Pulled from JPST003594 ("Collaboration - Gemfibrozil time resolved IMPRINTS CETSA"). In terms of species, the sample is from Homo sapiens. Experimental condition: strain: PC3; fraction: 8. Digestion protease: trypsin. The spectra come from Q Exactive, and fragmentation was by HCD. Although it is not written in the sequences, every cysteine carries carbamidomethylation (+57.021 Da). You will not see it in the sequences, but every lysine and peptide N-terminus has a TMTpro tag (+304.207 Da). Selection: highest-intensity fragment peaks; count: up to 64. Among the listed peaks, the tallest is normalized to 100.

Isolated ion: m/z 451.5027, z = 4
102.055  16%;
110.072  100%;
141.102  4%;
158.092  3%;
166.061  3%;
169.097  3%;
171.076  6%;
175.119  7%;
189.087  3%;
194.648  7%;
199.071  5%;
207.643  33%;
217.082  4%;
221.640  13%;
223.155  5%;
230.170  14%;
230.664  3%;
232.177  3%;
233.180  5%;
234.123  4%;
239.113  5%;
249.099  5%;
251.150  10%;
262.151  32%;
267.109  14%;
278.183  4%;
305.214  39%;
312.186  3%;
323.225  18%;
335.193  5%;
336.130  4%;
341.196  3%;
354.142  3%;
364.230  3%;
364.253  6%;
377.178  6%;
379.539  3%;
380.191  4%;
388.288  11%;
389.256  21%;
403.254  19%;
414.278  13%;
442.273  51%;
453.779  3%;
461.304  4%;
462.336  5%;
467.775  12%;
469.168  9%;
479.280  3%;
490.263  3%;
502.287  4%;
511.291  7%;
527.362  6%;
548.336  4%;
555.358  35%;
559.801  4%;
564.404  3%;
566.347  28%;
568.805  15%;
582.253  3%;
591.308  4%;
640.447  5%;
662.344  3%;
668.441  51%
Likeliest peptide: HLLHESDTDK
How sure: 0.99
Monoisotopic mass: 1801.9820 Da | Error: -0.1 ppm | Matched intensity: 69% | Backbone bonds with an ion: 8 of 9 | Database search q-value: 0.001 | Protein match: Reticulocalbin-3 (RCN3, Q96D15) | Order taken from the database: D9-K10
Peak assignments:
- 566.347: y2
- 442.273: b1
- 221.640: b1++
- 555.358: b2
- 278.183: b2++
- 668.441: b3
- 403.254: b4++
- 467.775: b5++
- 312.186: b5+++
- 511.291: b6++
- 341.196: b6+++
- 568.805: b7++
- 379.539: b7+++
- 548.336: y2-H2O
- 502.287: b6-H2O++
- 559.801: b7-H2O++
- 414.278: a1
- 527.362: a2
- 640.447: a3
- 189.087: int. ES-CO
- 199.071: int. ES-H2O
- 217.082: int. ES
- 223.155: int. LH-CO
- 239.113: int. HE-CO
- 249.099: int. HE-H2O
- 251.150: int. LH
- 267.109: int. HE
- 336.130: int. HES-H2O
- 354.142: int. HES
- 380.191: int. LHE
- 469.168: int. HESD
- 102.055: immonium E
- 110.072: immonium H
- 305.214: tag ion